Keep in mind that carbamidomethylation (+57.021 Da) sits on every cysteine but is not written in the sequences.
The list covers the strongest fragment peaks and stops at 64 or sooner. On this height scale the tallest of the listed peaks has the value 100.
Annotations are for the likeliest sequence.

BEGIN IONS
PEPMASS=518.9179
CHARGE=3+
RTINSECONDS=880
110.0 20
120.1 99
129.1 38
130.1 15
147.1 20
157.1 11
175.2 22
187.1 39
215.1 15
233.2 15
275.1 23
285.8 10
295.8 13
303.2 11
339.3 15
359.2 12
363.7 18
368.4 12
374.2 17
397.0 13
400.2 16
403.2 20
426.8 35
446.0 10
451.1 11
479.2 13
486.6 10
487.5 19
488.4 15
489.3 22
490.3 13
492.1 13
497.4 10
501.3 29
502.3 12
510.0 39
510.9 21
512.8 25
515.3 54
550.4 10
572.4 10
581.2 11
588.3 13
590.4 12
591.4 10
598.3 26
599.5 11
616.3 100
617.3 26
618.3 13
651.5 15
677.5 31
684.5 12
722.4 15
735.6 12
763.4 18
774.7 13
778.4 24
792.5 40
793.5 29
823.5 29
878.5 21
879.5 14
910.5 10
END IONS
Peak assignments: 120.1 = imm F; 129.1 = y1-H2O; 147.1 = y1; 275.1 = y2; 339.3 = y6++; 397.0 = y7++; 400.2 = b3; 489.3 = y4; 515.3 = b4; 572.4 = y5-H2O; 588.3 = a5; 590.4 = y5; 598.3 = b5-H2O; 599.5 = b5-H2O M+1; 616.3 = b5; 617.3 = b5 M+1; 677.5 = y6; 763.4 = b6; 792.5 = y7
Shortlist: {"NREDTFDSTDVKK": "99%"}
Mods: none
Chemical formula: C64H103N19O26
Calculated mass: 1553.7322 Da
Precursor mass error: -0.2 ppm
Intensity explained: 44%
Backbone bonds with an ion: 9 of 12
From protein: Uncharacterized protein (TGME49_209680, S8GKF2)
Position in protein: 169-181
Taxon: Toxoplasma gondii

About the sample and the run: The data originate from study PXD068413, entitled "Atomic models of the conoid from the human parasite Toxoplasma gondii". The sample under study is from Toxoplasma gondii. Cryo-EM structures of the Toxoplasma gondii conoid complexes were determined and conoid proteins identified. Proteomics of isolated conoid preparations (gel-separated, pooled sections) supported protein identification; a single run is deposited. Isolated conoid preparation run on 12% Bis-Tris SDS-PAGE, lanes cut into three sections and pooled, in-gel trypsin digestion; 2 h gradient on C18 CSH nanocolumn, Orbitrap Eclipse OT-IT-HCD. Protein digestion was performed with trypsin. The peptides were measured on Orbitrap Eclipse. Fragment masses are of low resolution, good to about 0.5 m/z.